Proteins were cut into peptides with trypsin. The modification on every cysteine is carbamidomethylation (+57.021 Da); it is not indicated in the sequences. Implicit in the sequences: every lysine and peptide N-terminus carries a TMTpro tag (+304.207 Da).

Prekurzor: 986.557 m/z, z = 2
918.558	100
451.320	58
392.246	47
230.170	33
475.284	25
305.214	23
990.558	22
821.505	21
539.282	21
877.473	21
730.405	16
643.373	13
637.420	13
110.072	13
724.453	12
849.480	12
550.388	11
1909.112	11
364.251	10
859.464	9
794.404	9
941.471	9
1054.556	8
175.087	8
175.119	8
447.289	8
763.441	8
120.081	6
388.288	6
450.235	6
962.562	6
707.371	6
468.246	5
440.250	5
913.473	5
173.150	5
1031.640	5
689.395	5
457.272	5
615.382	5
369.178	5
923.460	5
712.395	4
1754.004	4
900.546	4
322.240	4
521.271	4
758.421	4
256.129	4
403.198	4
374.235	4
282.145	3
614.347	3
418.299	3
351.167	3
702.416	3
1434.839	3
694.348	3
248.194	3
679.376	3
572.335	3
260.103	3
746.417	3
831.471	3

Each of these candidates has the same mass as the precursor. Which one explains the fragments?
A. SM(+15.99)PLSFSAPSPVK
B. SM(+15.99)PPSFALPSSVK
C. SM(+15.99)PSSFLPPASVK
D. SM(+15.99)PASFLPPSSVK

It's D: SM(+15.99)PASFLPPSSVK.

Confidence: 99%
Fragment matches: 120.081 -> Imm-F, 256.129 -> int(PAS), 282.145 -> int(PPS), 305.214 -> cleaved tag, 364.251 -> a1, 369.178 -> int(PPSS), 392.246 -> b1, 403.198 -> int(PASF), 451.320 -> y1, 468.246 -> int(PPSSV), 475.284 -> b2-CH4SO, 521.271 -> b2-H2O, 539.282 -> b2, 550.388 -> y2, 572.335 -> b3-CH4SO, 637.420 -> y3, 643.373 -> b4-CH4SO, 679.376 -> a4, 707.371 -> b4, 724.453 -> y4, 730.405 -> b5-CH4SO, 794.404 -> b5, 821.505 -> y5, 877.473 -> b6-CH4SO, 900.546 -> y6-H2O, 913.473 -> a6, 918.558 -> y6, 923.460 -> b6-H2O, 941.471 -> b6, 990.558 -> b7-CH4SO, 1031.640 -> y7, 1054.556 -> b7